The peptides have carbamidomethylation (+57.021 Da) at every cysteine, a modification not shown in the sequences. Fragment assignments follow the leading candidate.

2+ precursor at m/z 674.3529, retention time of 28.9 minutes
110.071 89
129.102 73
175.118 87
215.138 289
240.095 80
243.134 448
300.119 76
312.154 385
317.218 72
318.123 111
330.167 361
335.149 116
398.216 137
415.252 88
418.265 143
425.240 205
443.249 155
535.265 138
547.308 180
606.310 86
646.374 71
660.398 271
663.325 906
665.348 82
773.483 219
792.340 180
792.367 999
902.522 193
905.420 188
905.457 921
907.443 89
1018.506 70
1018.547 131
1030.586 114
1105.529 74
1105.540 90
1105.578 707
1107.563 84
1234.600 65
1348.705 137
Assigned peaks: 175.12: y1 +R; 335.15: y2 +C; 535.27: y4 +TV; 606.31: y5 +A; 663.33: y6 +G; 792.37: y7 +E; 905.46: y8 +I; 1018.55: y9 +I; 1105.58: y10 +S; 1234.60: y11 +E; 243.13: b2 +IE; 330.17: b3 +S; 443.25: b4 +I; 318.12: y2-NH3; 312.15: b3-H2O; 425.24: b4-H2O; 215.14: a2; 415.25: a4; 665.35: parent-H2O++
Putative peptide: IESIIEGATVCR (0.99)
Modifications: only the fixed ones | Molecular formula: C56H98N16O20S | Calculated monoisotopic mass: 1346.6864 Da | Precursor error: +3.6 ppm | Cleavages seen: 10 of 11 | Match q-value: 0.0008

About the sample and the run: The specimen is from Schistosoma haematobium. Sample details: strain: Egyptian strain. The digesting enzyme was trypsin. The data come from TripleTOF 5600.